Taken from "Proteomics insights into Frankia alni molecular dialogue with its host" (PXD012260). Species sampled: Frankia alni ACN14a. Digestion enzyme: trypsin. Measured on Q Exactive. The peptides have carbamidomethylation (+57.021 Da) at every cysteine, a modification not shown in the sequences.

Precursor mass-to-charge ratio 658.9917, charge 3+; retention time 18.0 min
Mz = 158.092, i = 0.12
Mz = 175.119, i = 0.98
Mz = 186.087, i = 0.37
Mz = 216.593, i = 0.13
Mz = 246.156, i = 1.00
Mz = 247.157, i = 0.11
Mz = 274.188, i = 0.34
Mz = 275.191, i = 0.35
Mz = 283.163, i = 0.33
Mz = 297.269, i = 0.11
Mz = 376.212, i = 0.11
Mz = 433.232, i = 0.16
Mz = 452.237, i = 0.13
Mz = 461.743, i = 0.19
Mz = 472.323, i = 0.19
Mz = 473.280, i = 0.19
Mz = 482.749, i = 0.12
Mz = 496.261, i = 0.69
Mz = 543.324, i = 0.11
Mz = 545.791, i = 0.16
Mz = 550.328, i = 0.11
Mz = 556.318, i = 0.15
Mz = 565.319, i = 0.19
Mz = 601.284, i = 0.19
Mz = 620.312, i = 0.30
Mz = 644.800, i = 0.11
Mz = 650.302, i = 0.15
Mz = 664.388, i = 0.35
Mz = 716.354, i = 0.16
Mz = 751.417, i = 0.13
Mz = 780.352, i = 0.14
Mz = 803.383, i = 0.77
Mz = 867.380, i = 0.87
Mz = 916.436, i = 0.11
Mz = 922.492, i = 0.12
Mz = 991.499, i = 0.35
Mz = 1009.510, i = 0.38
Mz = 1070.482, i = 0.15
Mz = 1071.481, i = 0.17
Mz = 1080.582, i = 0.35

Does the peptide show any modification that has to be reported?
Yes, the following: oxidation on M15.

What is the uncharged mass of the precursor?
Multiplying (m/z − 1.00728) by 3 gives a neutral mass of 1973.953 Da.

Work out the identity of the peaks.
175.12 [y1]; 246.16 [y2]; 473.28 [y5]; 620.31 [y6]; 780.35 [y7]; 867.38 [y8]; 452.24 [b4]; 565.32 [b5]; 283.16 [b5 2+]; 664.39 [b6]; 751.42 [b7]; 376.21 [b7 2+]; 433.23 [b9 2+]; 922.49 [b10]; 461.74 [b10 2+]; 1009.51 [b11]; 158.09 [y1-NH3]; 556.32 [y6-CH4SO]; 803.38 [y8-CH4SO]; 991.50 [b11-H2O]; 496.26 [b11-H2O 2+]; 545.79 [b12-H2O 2+]

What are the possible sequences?
RGHTLVSGGGSVSCM[+15.9949]GAVAR [almost certain, 99%]

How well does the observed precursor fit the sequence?
Calculation gives m/z 658.9914, hence an error of +0.5 ppm.

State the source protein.
Cytokinin riboside 5'-monophosphate phosphoribohydrolase (FRAAL6099, Q0RCV1), residues 31 to 50.

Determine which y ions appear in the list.
y1, y2, y5, y6, y7 and y8.